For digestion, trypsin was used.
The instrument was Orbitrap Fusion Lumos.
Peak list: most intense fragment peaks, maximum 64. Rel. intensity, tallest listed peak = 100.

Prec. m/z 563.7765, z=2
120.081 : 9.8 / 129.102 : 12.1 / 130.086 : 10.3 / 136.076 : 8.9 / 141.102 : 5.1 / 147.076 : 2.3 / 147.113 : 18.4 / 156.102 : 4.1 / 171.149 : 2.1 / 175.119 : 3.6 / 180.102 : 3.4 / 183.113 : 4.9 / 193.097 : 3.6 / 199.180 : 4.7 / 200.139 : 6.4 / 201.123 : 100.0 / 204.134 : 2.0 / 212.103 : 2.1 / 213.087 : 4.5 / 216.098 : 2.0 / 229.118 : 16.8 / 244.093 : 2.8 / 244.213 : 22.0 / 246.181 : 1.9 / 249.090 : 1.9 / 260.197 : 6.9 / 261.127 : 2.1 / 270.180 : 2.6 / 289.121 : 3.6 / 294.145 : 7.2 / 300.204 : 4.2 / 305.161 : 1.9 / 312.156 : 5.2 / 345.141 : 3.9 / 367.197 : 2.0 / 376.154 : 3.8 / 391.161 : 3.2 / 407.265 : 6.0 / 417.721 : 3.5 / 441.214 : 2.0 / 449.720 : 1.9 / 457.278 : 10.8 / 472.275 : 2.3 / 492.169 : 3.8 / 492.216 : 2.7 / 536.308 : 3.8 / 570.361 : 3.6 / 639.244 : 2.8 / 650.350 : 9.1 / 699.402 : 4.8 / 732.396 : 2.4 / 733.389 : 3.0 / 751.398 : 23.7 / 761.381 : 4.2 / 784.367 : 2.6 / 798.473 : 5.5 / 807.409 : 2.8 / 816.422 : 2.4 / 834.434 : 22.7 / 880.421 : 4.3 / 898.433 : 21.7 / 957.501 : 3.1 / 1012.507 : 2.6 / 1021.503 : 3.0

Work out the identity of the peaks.
147.113 y1 +K, 260.197 y2 +L, 407.265 y3 +F, 536.308 y4 +E, 650.350 y5 +N, 751.398 y6 +T, 898.433 y7 +M[Oxidation], 449.720 y7 2+, 229.118 b2 +DI, 376.154 b3 +M[Oxidation], 129.102 y1-H2O, 130.086 y1-NH3, 733.389 y6-H2O, 367.197 y6-H2O 2+, 834.434 y7-CH4SO, 880.421 y7-H2O, 417.721 y7-CH4SO 2+, 312.156 b3-CH4SO, 201.123 a2, 216.098 internal TN, 244.093 internal NE, 249.090 internal M[Oxidation]T, 261.127 internal IM[Oxidation], 345.141 internal TNE, 391.161 internal NEF, 120.081 Imm-F

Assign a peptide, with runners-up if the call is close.
DIM[Oxidation]TNEFLK, confident
Further peaks fit a co-eluting peptide: ETVVEIPNVK (2+), giving 246.181 y2, 457.278 y4, 570.361 y5, 699.402 y6, 798.473 y7